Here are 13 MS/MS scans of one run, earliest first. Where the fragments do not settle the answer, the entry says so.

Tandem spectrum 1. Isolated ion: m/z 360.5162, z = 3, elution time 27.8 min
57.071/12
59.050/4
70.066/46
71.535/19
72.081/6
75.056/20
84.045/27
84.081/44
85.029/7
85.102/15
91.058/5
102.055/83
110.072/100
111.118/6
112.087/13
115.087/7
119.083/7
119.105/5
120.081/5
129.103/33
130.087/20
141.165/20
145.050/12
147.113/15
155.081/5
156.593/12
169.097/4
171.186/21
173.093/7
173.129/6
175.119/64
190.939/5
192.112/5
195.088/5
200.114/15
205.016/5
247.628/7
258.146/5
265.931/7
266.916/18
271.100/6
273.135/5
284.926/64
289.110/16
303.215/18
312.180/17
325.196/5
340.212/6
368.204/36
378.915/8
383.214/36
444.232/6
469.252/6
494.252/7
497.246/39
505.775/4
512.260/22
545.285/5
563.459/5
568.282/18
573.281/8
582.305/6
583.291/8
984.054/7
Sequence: [Carbamyl]-RPAEAEAHR 85%; else other 15%
Assignments:
y1	175.12
y2	312.18
y2^2	156.59
y3	383.21
y3^2	192.11
y4	512.26
y5	583.29
b1	200.11
b3	368.20
b4	497.25
b5	568.28
y4-H2O	494.25
y4-H2O^2	247.63
a3	340.21
a4	469.25
internal PA	169.10
immonium P	70.07
immonium E-H2O	84.05
immonium E	102.06
immonium H	110.07
immonium R-NH3	112.09

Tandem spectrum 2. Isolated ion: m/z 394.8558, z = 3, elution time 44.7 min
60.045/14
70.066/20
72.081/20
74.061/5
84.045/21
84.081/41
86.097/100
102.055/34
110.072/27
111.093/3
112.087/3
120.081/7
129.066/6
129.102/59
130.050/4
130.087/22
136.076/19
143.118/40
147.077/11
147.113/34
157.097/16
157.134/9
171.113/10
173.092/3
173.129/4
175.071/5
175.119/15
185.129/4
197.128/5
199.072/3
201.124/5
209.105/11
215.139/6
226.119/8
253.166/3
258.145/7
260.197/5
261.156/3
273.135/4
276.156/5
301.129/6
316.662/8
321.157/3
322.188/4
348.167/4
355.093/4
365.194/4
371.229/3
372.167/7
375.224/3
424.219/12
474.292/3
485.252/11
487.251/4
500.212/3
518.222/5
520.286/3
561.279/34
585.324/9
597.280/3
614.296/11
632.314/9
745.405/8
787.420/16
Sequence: EEPYKMQEK as its M+1 isotope 60%; else other 40%
Assignments:
y1	147.11
y1^2	74.06
y2	276.16
b8^2	518.22
y1-H2O	129.10
y1-NH3	130.09
y2-H2O	258.15
a1	102.06
immonium P	70.07
immonium E-H2O	84.05
immonium K-NH3	84.08
immonium Y	136.08

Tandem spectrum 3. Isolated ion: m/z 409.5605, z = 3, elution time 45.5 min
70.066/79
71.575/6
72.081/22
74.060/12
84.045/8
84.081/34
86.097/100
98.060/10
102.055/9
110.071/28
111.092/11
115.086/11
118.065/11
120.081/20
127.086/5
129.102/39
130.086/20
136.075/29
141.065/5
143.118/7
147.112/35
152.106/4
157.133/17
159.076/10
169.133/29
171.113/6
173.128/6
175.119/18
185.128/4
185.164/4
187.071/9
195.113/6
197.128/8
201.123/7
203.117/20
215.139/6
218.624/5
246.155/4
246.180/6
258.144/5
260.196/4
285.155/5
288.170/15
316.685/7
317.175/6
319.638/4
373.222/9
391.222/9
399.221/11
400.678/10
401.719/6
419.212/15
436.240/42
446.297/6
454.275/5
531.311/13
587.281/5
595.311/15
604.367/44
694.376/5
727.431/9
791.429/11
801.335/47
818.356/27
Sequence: [Carbamyl]-RVHPVSTM[Oxidation]IK 85%; else other 15%
Assignments:
y1	147.11
y1^2	74.06
y2	260.20
y5	595.31
y6	694.38
y7	791.43
b3	436.24
b3^2	218.62
b5^2	316.69
y1-H2O	129.10
y1-NH3	130.09
y5-CH4SO	531.31
y7-CH4SO	727.43
b3-NH3	419.21
b4-H2O^2	258.14
b7-H2O^2	401.72
internal PV-CO	169.13
internal PV	197.13
immonium P	70.07
immonium V	72.08
immonium K-NH3	84.08
immonium L/I	86.10
immonium H	110.07

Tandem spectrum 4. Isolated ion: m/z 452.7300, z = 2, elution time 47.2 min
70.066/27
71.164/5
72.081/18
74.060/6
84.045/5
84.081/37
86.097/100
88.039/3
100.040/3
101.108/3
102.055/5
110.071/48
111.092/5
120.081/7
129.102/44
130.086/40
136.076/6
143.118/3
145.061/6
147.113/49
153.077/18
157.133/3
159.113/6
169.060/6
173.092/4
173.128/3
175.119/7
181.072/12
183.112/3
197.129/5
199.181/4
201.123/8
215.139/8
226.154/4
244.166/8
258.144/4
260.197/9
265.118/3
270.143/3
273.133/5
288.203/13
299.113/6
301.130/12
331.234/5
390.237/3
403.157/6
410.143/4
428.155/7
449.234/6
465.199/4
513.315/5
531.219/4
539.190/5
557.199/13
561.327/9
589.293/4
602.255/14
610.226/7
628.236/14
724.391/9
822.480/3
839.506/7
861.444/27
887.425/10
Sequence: [Carbamyl]-HYTEAIK 90%
Assignments:
y1	147.11
y2	260.20
y3	331.23
y5	561.33
y6	724.39
b1	181.07
y1-H2O	129.10
y1-NH3	130.09
a1	153.08
internal YT	265.12
internal YTEA	465.20
immonium T	74.06
immonium E-H2O	84.05
immonium K-NH3	84.08
immonium L/I	86.10
immonium K	101.11
immonium E	102.06
immonium H	110.07
immonium Y	136.08

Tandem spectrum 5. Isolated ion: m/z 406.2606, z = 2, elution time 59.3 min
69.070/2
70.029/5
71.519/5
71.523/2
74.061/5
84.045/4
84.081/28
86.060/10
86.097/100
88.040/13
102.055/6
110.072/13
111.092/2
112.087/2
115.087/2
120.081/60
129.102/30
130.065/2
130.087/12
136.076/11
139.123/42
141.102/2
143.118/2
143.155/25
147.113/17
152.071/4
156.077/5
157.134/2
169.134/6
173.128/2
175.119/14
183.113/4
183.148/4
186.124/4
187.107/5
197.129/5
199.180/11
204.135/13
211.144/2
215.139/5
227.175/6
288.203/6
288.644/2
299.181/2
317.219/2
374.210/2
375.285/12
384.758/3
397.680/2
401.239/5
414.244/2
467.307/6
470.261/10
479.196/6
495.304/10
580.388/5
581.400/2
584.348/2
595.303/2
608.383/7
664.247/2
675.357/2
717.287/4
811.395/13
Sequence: [Carbamyl]-RVPVLGK 50%; else other 50%
Assignments:
y1	147.11
y2	204.14
y3	317.22
b2	299.18
b4	495.30
b5	608.38
y1-H2O	129.10
y1-NH3	130.09
y2-H2O	186.12
y2-NH3	187.11
a4	467.31
immonium K-NH3	84.08
immonium L/I	86.10
immonium R-NH3	112.09

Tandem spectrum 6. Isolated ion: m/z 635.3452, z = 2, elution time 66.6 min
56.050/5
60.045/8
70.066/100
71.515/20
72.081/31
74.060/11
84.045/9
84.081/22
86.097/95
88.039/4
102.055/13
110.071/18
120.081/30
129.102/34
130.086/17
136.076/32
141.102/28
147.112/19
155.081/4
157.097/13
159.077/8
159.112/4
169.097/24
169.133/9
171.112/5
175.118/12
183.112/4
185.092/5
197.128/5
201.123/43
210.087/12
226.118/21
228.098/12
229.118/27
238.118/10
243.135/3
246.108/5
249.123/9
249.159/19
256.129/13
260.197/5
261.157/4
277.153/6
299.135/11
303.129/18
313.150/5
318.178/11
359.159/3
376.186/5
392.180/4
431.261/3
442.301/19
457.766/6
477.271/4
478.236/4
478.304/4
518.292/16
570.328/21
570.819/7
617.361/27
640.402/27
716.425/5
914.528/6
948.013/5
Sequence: [Carbamyl]-SPAGPTVVSIGGGK 90%
Assignments:
y1	147.11
y3	261.16
y4	318.18
y5	431.26
y6	518.29
y7	617.36
y8	716.43
y10	914.53
y10^2	457.77
y13^2	570.33
b2	228.10
b3	299.14
y1-H2O	129.10
y1-NH3	130.09
y11-H2O^2	477.27
b2-H2O	210.09
internal PA-CO	141.10
internal GP	155.08
internal PA	169.10
internal IG	171.11
internal TV-H2O	183.11
internal TV	201.12
internal PAG	226.12
internal GPT-H2O	238.12
internal GPT	256.13
immonium S	60.05
immonium P	70.07
immonium V	72.08
immonium T	74.06
immonium K-NH3	84.08
immonium L/I	86.10

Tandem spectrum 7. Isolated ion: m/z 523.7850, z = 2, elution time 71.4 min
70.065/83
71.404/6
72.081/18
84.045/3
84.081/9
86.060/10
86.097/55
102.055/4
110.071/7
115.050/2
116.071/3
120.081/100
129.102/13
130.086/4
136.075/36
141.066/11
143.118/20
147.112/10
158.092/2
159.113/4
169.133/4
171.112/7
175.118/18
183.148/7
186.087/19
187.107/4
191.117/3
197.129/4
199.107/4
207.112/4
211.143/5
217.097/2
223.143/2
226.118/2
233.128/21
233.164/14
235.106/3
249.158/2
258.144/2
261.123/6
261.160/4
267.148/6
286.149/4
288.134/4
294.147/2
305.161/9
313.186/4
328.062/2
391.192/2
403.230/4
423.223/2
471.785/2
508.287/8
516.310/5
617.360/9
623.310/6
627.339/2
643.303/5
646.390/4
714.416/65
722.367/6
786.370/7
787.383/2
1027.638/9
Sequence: GGAFPTIVER 99%
Assignments:
y1	175.12
y3	403.23
y4	516.31
y5	617.36
y6	714.42
b2	115.05
b3	186.09
y2-H2O	286.15
a3	158.09
internal PT-CO	171.11
internal PT	199.11
immonium P	70.07
immonium V	72.08
immonium E-H2O	84.05
immonium L/I	86.10
immonium E	102.06
immonium F	120.08

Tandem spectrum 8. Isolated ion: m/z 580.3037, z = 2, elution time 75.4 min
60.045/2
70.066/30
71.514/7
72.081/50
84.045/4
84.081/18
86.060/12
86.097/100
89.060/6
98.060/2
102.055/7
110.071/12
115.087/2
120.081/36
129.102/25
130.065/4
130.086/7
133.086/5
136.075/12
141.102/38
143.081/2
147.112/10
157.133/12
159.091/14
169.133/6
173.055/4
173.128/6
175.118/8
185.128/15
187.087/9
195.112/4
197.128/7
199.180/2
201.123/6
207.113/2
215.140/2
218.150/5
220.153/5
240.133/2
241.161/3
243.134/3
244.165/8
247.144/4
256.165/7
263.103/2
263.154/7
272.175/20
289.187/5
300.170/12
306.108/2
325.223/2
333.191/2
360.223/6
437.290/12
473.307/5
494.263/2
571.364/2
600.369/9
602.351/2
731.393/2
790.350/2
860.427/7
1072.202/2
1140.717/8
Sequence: LWEEQ[Deamidated]LAAAK 98%
Assignments:
y1	147.11
y2	218.15
y3	289.19
y4	360.22
y5	473.31
y6	602.35
y7	731.39
y8	860.43
b2	300.17
y1-H2O	129.10
y1-NH3	130.09
y2-NH3	201.12
a2	272.18
internal LAA	256.17
immonium E-H2O	84.05
immonium K-NH3	84.08
immonium L/I	86.10
immonium E	102.06
immonium W	159.09

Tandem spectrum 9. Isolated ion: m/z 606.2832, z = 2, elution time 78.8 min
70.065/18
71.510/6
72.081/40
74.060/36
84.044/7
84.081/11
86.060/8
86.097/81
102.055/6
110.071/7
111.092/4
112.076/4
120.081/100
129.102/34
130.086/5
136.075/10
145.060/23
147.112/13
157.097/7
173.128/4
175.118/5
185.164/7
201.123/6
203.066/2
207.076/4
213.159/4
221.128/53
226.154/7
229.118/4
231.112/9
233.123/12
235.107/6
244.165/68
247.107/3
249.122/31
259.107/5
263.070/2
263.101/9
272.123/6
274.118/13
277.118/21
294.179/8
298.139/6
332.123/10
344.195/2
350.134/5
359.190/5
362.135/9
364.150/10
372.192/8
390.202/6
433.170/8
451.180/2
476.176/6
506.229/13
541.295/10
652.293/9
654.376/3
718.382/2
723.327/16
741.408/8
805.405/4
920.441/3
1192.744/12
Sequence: [Carbamyl]-TFDSIVM[Oxidation]DPK 85%; else other 15%
Assignments:
y1	147.11
y2	244.17
y3	359.19
y4	506.23
y6	718.38
y7	805.41
y8	920.44
b1	145.06
y1-H2O	129.10
y1-NH3	130.09
y2-H2O	226.15
y5-CH4SO	541.30
y6-CH4SO	654.38
y7-CH4SO	741.41
b2-H2O	274.12
b4-H2O	476.18
internal SI-CO	173.13
internal IV-CO	185.16
internal SI	201.12
internal DS	203.07
internal IV	213.16
internal FD-CO	235.11
internal M[Oxidation]D	263.07
internal FD	263.10
internal FDS-H2O	332.12
internal FDS	350.13
internal VM[Oxidation]D	362.14
immonium P	70.07
immonium V	72.08
immonium T	74.06
immonium K-NH3	84.08
immonium L/I	86.10
immonium F	120.08

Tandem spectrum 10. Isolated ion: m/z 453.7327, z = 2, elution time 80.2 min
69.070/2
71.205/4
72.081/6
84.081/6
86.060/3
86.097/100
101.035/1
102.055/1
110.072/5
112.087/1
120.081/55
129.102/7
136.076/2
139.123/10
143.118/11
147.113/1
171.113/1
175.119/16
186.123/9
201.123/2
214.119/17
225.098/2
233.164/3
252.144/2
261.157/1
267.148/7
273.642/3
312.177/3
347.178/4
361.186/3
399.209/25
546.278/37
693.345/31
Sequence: [Carbamyl]-GIFFSHR 85%; else other 15%
Assignments:
y1	175.12
y2	312.18
y3	399.21
y4	546.28
y4^2	273.64
y5	693.35
y5^2	347.18
b1	101.04
b2	214.12
b3	361.19
a2	186.12
internal SH	225.10
internal IF-CO	233.16
internal IF	261.16
immonium L/I	86.10
immonium H	110.07
immonium R-NH3	112.09
immonium F	120.08

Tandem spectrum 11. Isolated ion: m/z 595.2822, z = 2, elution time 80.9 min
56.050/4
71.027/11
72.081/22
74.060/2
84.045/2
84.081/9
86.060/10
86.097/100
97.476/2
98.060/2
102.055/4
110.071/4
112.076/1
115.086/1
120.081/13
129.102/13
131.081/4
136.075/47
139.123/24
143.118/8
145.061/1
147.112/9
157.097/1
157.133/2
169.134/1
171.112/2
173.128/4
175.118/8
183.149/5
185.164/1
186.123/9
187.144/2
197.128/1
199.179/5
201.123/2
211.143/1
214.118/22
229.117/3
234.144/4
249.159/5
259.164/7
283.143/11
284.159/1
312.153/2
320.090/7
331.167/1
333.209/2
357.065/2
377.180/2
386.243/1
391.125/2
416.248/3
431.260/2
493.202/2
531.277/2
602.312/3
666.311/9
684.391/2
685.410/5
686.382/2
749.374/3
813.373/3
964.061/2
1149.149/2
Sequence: [Carbamyl]-GIYFADM[Oxidation]VSK 55%; else other 45%
Assignments:
y1	147.11
y2	234.14
y3	333.21
y6	666.31
y7	813.37
b2	214.12
b3	377.18
y1-H2O	129.10
y4-CH4SO	416.25
y5-CH4SO	531.28
y6-CH4SO	602.31
a2	186.12
immonium V	72.08
immonium K-NH3	84.08
immonium L/I	86.10
immonium F	120.08
immonium Y	136.08

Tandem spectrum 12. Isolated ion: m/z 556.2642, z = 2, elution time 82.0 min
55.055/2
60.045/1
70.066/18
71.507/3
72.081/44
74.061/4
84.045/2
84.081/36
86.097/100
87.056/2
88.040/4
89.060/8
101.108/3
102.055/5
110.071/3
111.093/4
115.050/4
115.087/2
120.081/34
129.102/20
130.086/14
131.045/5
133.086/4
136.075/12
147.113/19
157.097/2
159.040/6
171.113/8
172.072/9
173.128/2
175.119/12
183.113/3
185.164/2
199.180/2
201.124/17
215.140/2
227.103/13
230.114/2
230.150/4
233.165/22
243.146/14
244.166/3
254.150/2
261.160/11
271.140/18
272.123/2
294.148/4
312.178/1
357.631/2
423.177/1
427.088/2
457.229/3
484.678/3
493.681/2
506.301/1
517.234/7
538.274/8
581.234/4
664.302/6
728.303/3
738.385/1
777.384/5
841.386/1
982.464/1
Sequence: [Carbamyl]-AGVLFGM[Oxidation]SDR 50%; else other 50%
Assignments:
y1	175.12
y5	581.23
y6	728.30
y7	841.39
b1	115.05
b2	172.07
b3	271.14
y5-CH4SO	517.23
y6-CH4SO	664.30
y7-CH4SO	777.38
a1	87.06
a3	243.15
internal GV-CO	129.10
internal GV	157.10
internal LF-CO	233.17
internal LF	261.16
immonium S	60.05
immonium V	72.08
immonium L/I	86.10
immonium D	88.04
immonium F	120.08

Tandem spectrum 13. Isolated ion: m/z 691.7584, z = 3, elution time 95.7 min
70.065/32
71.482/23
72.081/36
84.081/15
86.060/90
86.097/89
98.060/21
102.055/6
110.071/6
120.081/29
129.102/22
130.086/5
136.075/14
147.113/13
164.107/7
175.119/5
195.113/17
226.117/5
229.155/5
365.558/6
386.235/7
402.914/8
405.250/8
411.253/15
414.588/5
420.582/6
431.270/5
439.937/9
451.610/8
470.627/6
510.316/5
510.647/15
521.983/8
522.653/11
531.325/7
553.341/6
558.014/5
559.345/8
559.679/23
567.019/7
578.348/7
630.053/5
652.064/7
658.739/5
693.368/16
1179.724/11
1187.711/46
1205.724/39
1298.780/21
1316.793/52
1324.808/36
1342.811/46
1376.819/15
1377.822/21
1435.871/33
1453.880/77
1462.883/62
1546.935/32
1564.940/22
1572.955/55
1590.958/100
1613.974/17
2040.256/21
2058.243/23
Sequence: unidentified

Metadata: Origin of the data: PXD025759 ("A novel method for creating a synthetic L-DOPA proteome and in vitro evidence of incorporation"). The analysed material came from Homo sapiens. SH-SY5Y pellets lysed in urea/thiourea/C7BzO, reduced (TCEP), acrylamide-alkylated, trypsin digested, C18 cleaned; pooled digest reacted with tyrosinase (borate, ascorbate, hydroxylamine, 30 °C 4 h), 3 kDa filtered; nanoLC C18 140 min, Q Exactive Plus DDA top12. Recorded for this sample: strain: SH-SY5Y; material: cell lysate tryptic digest (pooled, untreated cells); treatment: tyrosinase conversion; dose: tyrosinase:peptide 2:1. The protease here was trypsin.